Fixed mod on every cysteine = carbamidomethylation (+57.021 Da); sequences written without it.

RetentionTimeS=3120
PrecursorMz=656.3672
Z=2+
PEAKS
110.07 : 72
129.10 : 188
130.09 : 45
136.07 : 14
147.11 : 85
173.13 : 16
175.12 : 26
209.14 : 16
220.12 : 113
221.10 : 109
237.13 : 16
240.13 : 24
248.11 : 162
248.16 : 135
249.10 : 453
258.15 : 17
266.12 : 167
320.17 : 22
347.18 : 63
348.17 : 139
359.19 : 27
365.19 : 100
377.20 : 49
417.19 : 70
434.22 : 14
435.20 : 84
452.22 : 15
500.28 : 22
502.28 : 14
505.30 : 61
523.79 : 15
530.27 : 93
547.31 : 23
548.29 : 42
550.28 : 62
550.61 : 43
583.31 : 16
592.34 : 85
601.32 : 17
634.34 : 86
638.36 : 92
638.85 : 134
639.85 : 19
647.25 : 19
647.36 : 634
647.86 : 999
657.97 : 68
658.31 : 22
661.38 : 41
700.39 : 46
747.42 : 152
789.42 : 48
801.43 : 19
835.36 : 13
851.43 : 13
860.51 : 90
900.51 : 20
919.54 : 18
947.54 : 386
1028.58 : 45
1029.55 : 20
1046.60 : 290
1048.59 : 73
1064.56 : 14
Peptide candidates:
* QHVSIIEKETK: near certain
Modified residues: none; Calculated monoisotopic mass: 1310.7194 Da; Backbone bonds with an ion: 10 of 10; Taxon: Homo sapiens
Peak annotations:
y1+ 147.11
y2+ 248.16
y3+ 377.20
y4+ 505.30
y5+ 634.34
y6+ 747.42
y7+ 860.51
y8+ 947.54
y9+ 1046.60
y10++ 592.34
b2+ 266.12
b3+ 365.19
b4+ 452.22
b9+ 1064.56
b10++ 583.31
y1-H2O+ 129.10
y1-NH3+ 130.09
y3-H2O+ 359.19
b2-H2O+ 248.11
b2-NH3+ 249.10
b3-H2O+ 347.18
b3-NH3+ 348.17
b4-H2O+ 434.22
b4-NH3+ 435.20
b5-NH3+ 548.29
b6-NH3+ 661.38
b7-H2O+ 789.42
prec-H2O++ 647.36
prec-NH3++ 647.86
internal HV-CO 209.14
internal HV 237.13
internal EK-H2O 240.13
internal EK 258.15
immonium H 110.07

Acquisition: Source species: Homo sapiens. Recorded for this sample: strain: HCC1143; material: cells; extract: HLA class I bound peptides (immunoprecipitation); method: Q Exactive. Ions fragmented via HCD.